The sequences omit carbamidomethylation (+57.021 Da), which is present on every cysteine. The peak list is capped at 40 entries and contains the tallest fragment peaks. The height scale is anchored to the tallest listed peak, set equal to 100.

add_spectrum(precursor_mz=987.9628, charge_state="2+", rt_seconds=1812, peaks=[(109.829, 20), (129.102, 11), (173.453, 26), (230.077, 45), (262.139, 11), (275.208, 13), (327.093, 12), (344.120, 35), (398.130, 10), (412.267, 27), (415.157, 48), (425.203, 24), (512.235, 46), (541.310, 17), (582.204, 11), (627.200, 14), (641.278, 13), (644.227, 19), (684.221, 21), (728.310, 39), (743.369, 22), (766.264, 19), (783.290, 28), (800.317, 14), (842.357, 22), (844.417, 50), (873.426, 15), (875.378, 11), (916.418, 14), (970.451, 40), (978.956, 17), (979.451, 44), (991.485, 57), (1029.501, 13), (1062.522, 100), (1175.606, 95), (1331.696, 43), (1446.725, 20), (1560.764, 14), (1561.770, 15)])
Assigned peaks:
y1-H2O: 129.10
b2: 230.08
y2: 275.21
b3-NH3: 327.09
b3: 344.12
b4-NH3: 398.13
y3: 412.27
b4: 415.16
y4: 541.31
b6-NH3: 627.20
b6: 644.23
b7-NH3: 684.22
y6: 743.37
b8-NH3: 783.29
b8: 800.32
y7: 844.42
y16++: 873.43
prec-H2O++: 978.96
prec-NH3++: 979.45
y8: 991.49
y9: 1062.52
y10: 1175.61
y12: 1331.70
y13: 1446.73
y14: 1560.76
y14 13C: 1561.77
Leading candidate: NDNANDGVIAFTSDEHKK
ID confidence: 0.99
Molecular formula: C82H127N25O32; Mass error: +1.6 ppm; Matched intensity: 72%; Bonds covered: 13 of 17; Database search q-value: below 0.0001; Protein's organism: Sulfurospirillum multivorans; Precursor neutral mass: 1973.911 Da; Order taken from the database: N1-D2, G7-V8, S13-D14

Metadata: Species in the dataset: Sulfurospirillum multivorans and Sulfurospirillum cavolei NBRC 109482. Recorded for this sample: material: cells; extract: crude extract, short SDS gel cleanup. The proteins underwent trypsin digestion. For these measurements the instrument was Orbitrap Fusion and fragmentation was done by HCD.